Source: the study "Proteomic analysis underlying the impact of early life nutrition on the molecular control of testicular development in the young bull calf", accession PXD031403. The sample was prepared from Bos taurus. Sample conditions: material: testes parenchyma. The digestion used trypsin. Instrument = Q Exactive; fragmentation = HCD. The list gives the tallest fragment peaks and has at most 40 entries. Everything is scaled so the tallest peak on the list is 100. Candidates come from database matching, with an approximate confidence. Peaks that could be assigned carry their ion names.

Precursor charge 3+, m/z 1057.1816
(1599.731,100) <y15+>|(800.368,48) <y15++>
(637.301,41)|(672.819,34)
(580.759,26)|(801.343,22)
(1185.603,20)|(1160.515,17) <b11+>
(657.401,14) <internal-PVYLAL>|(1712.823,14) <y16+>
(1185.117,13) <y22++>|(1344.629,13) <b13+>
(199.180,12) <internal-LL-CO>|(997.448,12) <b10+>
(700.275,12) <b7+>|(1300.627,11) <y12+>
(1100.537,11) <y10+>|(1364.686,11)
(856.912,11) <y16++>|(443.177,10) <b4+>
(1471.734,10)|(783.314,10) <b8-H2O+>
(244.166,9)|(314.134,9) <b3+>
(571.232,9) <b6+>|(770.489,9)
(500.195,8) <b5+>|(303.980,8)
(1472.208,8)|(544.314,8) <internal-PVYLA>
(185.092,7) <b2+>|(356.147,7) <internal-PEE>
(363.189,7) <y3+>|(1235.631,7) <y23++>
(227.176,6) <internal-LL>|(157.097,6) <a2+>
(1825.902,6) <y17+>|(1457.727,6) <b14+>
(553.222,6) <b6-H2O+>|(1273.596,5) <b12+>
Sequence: SPEEGAETPVYLALLPSDAEGPHGEFISEK (confidence 0.85); else PSEEGAETPVYLALLPSDAEGPHGEFISEK (confidence 0.15)
Formula: C141H213N33O50 | Monoisotopic mass: 3168.5139 Da | From protein: Carbonyl reductase [NADPH] 1 (CBR1, Q3SZD7) | Location: 243-272 | Organism: Bos taurus | Neutral mass: 3168.523 Da | Order not fixed by the main ion series: S1-P2, P9-V10, P16-D18, A19-E20, G21-I27, S28-K30